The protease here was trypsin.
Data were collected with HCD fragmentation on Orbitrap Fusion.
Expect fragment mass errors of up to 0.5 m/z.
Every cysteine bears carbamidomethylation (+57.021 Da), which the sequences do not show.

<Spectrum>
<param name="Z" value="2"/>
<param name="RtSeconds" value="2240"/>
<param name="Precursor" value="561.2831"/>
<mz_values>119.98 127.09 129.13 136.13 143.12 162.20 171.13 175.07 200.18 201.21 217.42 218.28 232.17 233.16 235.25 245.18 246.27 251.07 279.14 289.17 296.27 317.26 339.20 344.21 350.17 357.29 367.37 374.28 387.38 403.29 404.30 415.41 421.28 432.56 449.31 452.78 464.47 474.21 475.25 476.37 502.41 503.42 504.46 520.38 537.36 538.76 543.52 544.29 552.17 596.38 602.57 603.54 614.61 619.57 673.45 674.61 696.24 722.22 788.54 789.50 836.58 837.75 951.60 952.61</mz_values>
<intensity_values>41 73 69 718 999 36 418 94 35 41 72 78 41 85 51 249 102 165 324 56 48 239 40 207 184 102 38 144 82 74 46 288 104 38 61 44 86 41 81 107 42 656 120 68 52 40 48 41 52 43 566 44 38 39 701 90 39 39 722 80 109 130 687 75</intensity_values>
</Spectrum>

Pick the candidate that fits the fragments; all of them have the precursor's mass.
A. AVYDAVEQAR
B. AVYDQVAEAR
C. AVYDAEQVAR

AVYDAVEQAR, candidate A. Matched b and y ion counts: 13 for A, 8 for B and 10 for C.

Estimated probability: 99%
Labelled peaks: imm Y = 136.13; a2 = 143.12; b2 = 171.13; y1 = 175.07; y2 = 246.27; b3-NH3 = 317.26; y3-NH3 = 357.29; y3 = 374.28; a4 = 421.28; b4 = 449.31; y8²⁺ = 476.37; b5-H2O = 502.41; y4 = 503.42; y4 13C = 504.46; b5 = 520.38; y5 = 602.57; y5 13C = 603.54; y6 = 673.45; y6 13C = 674.61; y7 = 788.54; y7 13C = 789.50; y8 = 951.60; y8 13C = 952.61